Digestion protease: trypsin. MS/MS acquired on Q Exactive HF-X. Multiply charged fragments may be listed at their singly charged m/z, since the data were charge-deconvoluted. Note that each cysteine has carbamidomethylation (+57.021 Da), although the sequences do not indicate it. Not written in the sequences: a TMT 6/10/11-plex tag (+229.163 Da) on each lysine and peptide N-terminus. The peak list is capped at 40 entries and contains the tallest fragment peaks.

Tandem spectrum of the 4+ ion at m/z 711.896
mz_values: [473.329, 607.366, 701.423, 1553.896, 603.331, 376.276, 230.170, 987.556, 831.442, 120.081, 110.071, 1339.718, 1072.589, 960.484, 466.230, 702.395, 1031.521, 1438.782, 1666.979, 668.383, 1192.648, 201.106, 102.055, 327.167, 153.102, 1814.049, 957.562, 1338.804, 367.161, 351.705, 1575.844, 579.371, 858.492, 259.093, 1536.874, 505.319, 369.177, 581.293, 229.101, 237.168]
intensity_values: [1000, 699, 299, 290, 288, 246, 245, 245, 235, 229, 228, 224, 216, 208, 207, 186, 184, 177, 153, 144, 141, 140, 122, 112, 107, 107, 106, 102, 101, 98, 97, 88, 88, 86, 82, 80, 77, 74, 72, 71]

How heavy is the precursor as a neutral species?
2843.555 Da = 4 × (m/z − 1.00728).

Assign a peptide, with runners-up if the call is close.
TASNVEEAFINTAKEIYEK
Chance of being right: 0.99

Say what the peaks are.
102.06,E immonium
120.08,F immonium
230.17,intact tag
376.28,y1
505.32,y2
603.33,b4
668.38,y3
702.40,b5
831.44,b6
960.48,b7
1031.52,b8
1338.80,y7
1536.87,y9-NH3
1553.90,y9
1666.98,y10
1814.05,y11

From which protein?
Ras-related protein Rab-2A (RAB2A, P61019), residues 152 to 170.